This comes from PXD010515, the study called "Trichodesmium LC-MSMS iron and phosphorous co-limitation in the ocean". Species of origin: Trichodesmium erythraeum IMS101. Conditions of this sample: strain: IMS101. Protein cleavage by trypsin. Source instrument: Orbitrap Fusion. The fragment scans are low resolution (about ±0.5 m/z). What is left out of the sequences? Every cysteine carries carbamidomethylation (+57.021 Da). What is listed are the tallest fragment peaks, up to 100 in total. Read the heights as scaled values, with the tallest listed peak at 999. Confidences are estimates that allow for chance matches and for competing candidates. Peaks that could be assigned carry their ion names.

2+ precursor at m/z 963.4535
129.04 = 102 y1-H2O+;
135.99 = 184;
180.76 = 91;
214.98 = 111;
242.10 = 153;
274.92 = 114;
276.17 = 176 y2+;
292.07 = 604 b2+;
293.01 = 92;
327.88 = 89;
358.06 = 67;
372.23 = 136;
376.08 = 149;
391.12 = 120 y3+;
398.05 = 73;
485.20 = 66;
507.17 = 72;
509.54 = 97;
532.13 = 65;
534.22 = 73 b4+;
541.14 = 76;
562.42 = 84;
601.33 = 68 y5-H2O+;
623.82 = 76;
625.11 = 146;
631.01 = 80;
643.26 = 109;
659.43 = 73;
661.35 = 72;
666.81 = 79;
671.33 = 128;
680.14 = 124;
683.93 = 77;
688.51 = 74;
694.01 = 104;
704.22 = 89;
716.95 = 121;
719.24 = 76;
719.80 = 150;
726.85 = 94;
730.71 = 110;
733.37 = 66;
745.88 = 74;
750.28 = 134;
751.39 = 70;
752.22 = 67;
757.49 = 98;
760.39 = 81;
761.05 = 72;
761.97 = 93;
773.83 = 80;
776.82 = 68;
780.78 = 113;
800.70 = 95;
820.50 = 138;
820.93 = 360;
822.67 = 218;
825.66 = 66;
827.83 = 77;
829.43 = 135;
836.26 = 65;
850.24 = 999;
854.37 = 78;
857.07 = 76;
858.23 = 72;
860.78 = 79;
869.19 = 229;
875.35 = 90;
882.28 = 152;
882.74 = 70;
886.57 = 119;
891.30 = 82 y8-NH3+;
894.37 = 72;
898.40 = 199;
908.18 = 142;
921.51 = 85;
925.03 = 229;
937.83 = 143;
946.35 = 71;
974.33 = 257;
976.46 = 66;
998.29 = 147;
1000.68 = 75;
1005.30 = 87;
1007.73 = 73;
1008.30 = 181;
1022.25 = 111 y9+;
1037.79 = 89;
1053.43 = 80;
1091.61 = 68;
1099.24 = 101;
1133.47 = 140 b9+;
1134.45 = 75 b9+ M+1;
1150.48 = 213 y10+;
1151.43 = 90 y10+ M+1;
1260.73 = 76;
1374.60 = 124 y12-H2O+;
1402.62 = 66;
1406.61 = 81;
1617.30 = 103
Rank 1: YQIEEIKNDSSEVDEK - confident
PTMs: none | Molecular formula: C81H128N20O34 | Calculated mass: 1924.8902 Da | Share of listed intensity explained: 16% | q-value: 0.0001 | Source protein: Uncharacterized protein (Tery_3816, Q10Y14) | Position in protein: 44-59 | Order not fixed by the main ion series: Y1-Q2, I3-E4, E5-I6, N8-D9, S10-V13, E15-K16